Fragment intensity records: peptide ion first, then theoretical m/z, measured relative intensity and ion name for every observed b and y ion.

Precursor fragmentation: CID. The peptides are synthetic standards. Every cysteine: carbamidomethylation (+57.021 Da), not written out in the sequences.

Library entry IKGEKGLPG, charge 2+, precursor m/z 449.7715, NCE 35
173.092,36 "y2"
242.186,16 "b2"
343.198,2 "y4"
363.729,1 "b7++"
393.229,51 "y8++"
412.255,17 "b8++"
428.250,5 "b4"
471.293,3 "y5"
556.345,3 "b5"
600.335,2 "y6"
613.367,2 "b6"
657.357,100 "y7"
726.451,56 "b7"
785.452,3 "y8"

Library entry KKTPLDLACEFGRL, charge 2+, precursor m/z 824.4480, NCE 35
257.197,4 "b2"
288.203,1 "y2"
345.224,2 "y3"
358.245,7 "b3"
398.750,1 "b7++"
492.293,12 "y4"
540.761,1 "y9++"
621.336,5 "y5"
645.829,12 "y11++"
652.339,1 "b11++"
683.409,28 "b6"
696.353,17 "y12++"
758.901,29 "b13++"
760.401,52 "y13++"
781.366,15 "y6"
796.493,12 "b7"
852.403,17 "y7"
867.530,4 "b8"
965.487,66 "y8"
1027.560,2 "b9"
1080.514,15 "y9"
1156.603,9 "b10"
1193.598,5 "y10"
1290.651,100 "y11"
1303.672,3 "b11"
1391.699,39 "y12"
1519.794,3 "y13"

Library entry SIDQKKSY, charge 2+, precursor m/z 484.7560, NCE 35
182.081,45 "y1"
201.123,10 "b2"
269.113,39 "y2"
286.656,6 "b5++"
316.150,10 "b3"
327.184,16 "y5++"
350.703,16 "b6++"
384.698,74 "y6++"
394.219,100 "b7++"
397.208,16 "y3"
441.240,6 "y7++"
444.209,16 "b4"
525.303,16 "y4"
572.304,13 "b5"
653.362,26 "y5"
700.399,35 "b6"
768.389,19 "y6"
787.431,23 "b7"

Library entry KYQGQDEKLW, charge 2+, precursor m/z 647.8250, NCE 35
205.097,8 "y1"
292.166,6 "b2"
318.181,19 "y2"
420.224,7 "b3"
446.276,7 "y3"
477.246,2 "b4"
489.238,3 "b8++"
502.246,2 "y8++"
545.780,100 "b9++"
575.319,30 "y4"
583.777,6 "y9++"
605.304,7 "b5"
690.346,9 "y5"
720.331,49 "b6"
818.404,2 "y6"
849.374,24 "b7"
875.426,14 "y7"
977.469,58 "b8"
1003.484,5 "y8"
1090.553,9 "b9"
1166.548,18 "y9"

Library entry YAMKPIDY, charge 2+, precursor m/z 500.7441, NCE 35
182.081,24 "y1"
235.108,41 "b2"
297.108,24 "y2"
366.148,8 "b3"
383.694,2 "y6++"
410.192,16 "y3"
419.212,2 "y7++"
507.245,7 "y4"
635.340,24 "y5"
704.380,34 "b6"
766.380,100 "y6"
819.407,58 "b7"
837.417,11 "y7"

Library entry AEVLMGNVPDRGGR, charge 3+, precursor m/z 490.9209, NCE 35
175.119,1 "y1"
201.087,17 "b2"
300.155,15 "b3"
329.175,6 "y6++"
378.709,3 "y7++"
413.239,14 "b4"
435.731,3 "y8++"
445.263,2 "y4"
464.241,60 "y9++"
529.762,67 "y10++"
544.280,16 "b5"
560.290,1 "y5"
586.304,78 "y11++"
601.301,1 "b6"
635.838,100 "y12++"
648.822,4 "b13++"
657.343,1 "y6"
814.413,2 "b8"

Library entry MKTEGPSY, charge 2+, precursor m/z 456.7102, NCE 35
182.081,63 "y1"
260.143,42 "b2"
269.113,26 "y2"
366.166,32 "y3"
423.187,58 "y4"
490.233,47 "b4"
547.254,11 "b5"
644.307,26 "b6"
653.278,84 "y6"
731.339,100 "b7"
781.373,74 "y7"

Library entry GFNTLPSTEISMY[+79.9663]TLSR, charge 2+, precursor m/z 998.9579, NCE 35
420.188,3 "b4"
476.283,3 "y4"
533.272,13 "b5"
719.312,4 "y5"
732.826,7 "y12++"
789.368,4 "y13++"
818.404,3 "b8"
839.892,2 "y14++"
850.353,6 "y6"
896.913,3 "y15++"
937.385,14 "y7"
947.447,3 "b9"
970.447,4 "y16++"
1050.469,6 "y8"
1060.531,4 "b10"
1147.563,1 "b11"
1179.512,6 "y9"
1278.604,2 "b12"
1280.559,1 "y10"
1367.591,2 "y11"
1464.644,100 "y12"
1521.633,2 "b13"
1577.728,3 "y13"
1735.765,2 "b15"